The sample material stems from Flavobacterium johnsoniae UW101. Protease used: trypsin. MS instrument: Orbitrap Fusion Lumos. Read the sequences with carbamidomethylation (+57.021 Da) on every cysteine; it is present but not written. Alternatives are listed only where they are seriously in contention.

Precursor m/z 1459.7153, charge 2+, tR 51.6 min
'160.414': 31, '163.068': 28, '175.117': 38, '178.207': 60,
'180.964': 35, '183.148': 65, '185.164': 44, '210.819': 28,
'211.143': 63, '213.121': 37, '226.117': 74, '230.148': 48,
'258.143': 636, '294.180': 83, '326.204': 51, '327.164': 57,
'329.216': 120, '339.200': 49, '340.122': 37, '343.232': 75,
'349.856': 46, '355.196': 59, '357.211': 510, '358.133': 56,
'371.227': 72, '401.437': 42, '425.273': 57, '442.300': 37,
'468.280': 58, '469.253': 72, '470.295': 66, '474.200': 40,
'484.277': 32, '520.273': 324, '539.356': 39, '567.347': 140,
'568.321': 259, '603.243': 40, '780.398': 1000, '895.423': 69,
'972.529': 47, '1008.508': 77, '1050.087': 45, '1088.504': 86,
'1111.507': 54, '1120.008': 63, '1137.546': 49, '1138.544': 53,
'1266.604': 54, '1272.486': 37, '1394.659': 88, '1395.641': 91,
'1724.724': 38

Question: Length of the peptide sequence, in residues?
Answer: It has 25 residues.

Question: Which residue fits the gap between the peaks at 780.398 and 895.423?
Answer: Taking the difference yields 115.025, in agreement with aspartate (D), residue mass 115.027.

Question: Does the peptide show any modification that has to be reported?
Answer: Yes, record oxidation on M11.

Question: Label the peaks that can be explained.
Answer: y1 at 175.12; y3 at 469.25; y4 at 568.32; y6 at 780.40; y7 at 895.42; y8 at 1008.51; y9 at 1137.55; y11 at 1394.66; y18^2 at 1120.01; b3 at 258.14; b4 at 357.21; b5 at 470.30; b6 at 567.35; b4-H2O at 339.20; a3 at 230.15; a4 at 329.22; a5 at 442.30; int(IP-CO) at 183.15; int(IP) at 211.14; int(PQ) at 226.12; int(PQT) at 327.16; int(PQTM[+15.9949]) at 474.20; int(PQTM[+15.9949]E) at 603.24; y9 13C at 1138.54

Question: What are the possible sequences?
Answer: SGIVIPIPQTM[+15.9949]EELEQELDPDVFFR
Reliability: 99%

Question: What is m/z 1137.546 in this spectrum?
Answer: Peak at m/z 1137.546, assigned y9: the last 9 residues (ELDPDVFFR), charge 1+.